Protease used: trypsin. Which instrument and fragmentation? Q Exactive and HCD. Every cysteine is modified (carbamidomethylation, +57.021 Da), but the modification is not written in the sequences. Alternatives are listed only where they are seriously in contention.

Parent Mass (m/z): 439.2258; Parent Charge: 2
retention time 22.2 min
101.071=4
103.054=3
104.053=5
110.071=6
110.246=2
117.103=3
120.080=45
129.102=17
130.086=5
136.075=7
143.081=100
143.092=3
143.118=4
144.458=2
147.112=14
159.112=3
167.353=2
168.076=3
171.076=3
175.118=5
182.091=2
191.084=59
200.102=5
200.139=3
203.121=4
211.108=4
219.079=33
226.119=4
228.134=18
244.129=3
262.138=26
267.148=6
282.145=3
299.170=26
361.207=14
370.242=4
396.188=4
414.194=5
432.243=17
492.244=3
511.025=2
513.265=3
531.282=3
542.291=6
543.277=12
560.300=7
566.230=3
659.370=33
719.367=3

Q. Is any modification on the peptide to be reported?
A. No, none to report.

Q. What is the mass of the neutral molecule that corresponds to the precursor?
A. A neutral mass of 876.437 Da follows from (m/z − 1.00728) × 2.

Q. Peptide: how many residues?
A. 8 amino acid residues.

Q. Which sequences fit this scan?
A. SMVQAVDK, 0.99

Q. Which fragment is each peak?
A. imm. Q at 101.071; imm. M at 104.053; y(1)-H2O at 129.102; y(1)-NH3 at 130.086; y(1) at 147.112; a(2) at 191.084; int. QA at 200.102; int. VQ-CO at 200.139; b(2) at 219.079; int. VQ at 228.134; y(2)-H2O at 244.129; y(2) at 262.138; int. VQA at 299.170; y(3) at 361.207; int. QAVD at 414.194; y(4) at 432.243; y(5)-H2O at 542.291; y(5)-NH3 at 543.277; y(5) at 560.300; y(6) at 659.370

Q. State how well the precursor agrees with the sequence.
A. The m/z calculates to 439.2260, so the error is -0.5 ppm.